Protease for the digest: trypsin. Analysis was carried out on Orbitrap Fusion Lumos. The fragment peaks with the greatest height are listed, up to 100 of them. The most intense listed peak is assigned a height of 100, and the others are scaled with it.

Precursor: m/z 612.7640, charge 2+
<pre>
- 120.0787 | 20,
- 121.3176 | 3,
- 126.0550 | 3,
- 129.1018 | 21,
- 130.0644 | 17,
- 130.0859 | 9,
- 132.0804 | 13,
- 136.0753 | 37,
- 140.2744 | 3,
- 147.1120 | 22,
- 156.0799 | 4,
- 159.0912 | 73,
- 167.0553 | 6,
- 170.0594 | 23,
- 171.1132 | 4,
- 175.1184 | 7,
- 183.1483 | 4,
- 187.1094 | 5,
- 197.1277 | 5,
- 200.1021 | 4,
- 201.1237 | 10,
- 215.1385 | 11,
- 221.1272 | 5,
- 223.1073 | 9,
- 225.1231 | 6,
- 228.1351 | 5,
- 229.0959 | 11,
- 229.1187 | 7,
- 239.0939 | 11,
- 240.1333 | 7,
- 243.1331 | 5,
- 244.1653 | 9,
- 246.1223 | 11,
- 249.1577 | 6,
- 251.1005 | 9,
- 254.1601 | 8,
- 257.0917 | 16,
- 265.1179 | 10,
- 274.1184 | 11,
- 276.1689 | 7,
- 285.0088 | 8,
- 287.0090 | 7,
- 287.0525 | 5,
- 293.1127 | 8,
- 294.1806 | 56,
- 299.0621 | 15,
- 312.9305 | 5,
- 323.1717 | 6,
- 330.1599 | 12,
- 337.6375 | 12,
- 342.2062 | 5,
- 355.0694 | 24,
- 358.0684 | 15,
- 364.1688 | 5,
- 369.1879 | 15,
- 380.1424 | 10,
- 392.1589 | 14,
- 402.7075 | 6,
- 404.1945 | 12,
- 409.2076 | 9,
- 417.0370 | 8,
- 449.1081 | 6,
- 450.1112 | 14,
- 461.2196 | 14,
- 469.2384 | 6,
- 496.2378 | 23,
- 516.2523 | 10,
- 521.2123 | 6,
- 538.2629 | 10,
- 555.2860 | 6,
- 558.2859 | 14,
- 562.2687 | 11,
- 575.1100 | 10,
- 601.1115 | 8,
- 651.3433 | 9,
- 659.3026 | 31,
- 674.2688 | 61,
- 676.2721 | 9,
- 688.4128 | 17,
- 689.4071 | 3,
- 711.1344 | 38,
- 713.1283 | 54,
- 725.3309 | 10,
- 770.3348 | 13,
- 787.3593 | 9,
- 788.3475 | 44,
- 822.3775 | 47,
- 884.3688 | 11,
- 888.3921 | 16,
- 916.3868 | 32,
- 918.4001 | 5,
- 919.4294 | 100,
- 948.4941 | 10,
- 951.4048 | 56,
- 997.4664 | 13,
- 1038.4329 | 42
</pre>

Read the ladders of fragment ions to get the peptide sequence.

The precursor, m/z 612.7640 with charge state 2+, has neutral mass 1223.513 Da.

y series | from C-terminus | start H2O + H+ (19.018):
y1 147.1120: +128.0942 = K
y2 294.1806: +147.0686 = F
y3 409.2076: +115.0270 = D
y4 496.2378: +87.0302 = S
y5 659.3026: +163.0648 = Y
y6 788.3475: +129.0449 = E
y7 951.4048: +163.0573 = Y
y8 1038.4329: +87.0281 = S
Gap between the last y ion and the whole peptide (MH+): 186.09 = W

Peptide matched to the spectrum: WSYEYSDFK, computed mass 1223.514 Da.

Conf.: 99%
Ion assignments: imm(F) 120.0787 | y1-H2O 129.1018 | y1-NH3 130.0859 | imm(Y) 136.0753 | y1 147.1120 | imm(W) 159.0912 | a2 246.1223 | b2 274.1184 | y2-H2O 276.1689 | y2 294.1806 | y5^2 330.1599 | internal SYE 380.1424 | y3 409.2076 | y4 496.2378 | y5 659.3026 | y6-H2O 770.3348 | y6 788.3475 | y7 951.4048 | y8 1038.4329